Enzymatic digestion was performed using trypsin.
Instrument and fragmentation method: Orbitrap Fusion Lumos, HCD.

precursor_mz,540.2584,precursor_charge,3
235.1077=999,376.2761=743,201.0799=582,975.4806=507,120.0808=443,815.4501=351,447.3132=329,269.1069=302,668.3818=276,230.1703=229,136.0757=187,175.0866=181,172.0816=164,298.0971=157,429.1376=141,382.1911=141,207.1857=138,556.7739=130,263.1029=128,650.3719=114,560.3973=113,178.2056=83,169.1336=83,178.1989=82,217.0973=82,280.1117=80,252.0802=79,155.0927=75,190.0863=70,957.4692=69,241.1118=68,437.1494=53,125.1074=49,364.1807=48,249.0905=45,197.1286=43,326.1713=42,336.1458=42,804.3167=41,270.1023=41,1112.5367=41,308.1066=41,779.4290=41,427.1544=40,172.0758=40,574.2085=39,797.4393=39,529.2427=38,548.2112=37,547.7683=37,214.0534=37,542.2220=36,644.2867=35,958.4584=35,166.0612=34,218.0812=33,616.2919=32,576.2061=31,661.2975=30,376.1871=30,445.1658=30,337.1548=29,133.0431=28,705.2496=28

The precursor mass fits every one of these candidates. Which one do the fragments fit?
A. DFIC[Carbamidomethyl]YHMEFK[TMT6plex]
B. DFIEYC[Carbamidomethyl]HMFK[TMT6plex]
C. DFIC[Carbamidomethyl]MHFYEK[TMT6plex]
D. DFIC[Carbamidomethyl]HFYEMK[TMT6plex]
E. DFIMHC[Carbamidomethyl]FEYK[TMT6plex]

Candidate E, DFIMHC[Carbamidomethyl]FEYK[TMT6plex]. A count of matched b and y ions gives 3 for A, 3 for B, 6 for C, 3 for D and 10 for E.

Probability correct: 0.99
Peak labels: 376.2761 y1; 668.3818 y3; 815.4501 y4; 975.4806 y5; 1112.5367 y6; 556.7739 y6^2; 263.1029 b2; 376.1871 b3; 644.2867 b5; 804.3167 b6; 650.3719 y3-H2O; 797.4393 y4-H2O; 957.4692 y5-H2O; 958.4584 y5-NH3; 547.7683 y6-H2O^2; 235.1077 a2; 616.2919 a5; 241.1118 internal MH-CO; 269.1069 internal MH; 270.1023 internal HC[Carbamidomethyl]-CO; 280.1117 internal C[Carbamidomethyl]F-CO; 298.0971 internal HC[Carbamidomethyl]; 308.1066 internal C[Carbamidomethyl]F; 382.1911 internal IMH; 429.1376 internal MHC[Carbamidomethyl]; 437.1494 internal C[Carbamidomethyl]FE; 445.1658 internal HC[Carbamidomethyl]F; 542.2220 internal IMHC[Carbamidomethyl]; 574.2085 internal HC[Carbamidomethyl]FE; 576.2061 internal MHC[Carbamidomethyl]F; 120.0808 imm F; 133.0431 imm C(cam); 136.0757 imm Y; 230.1703 whole tag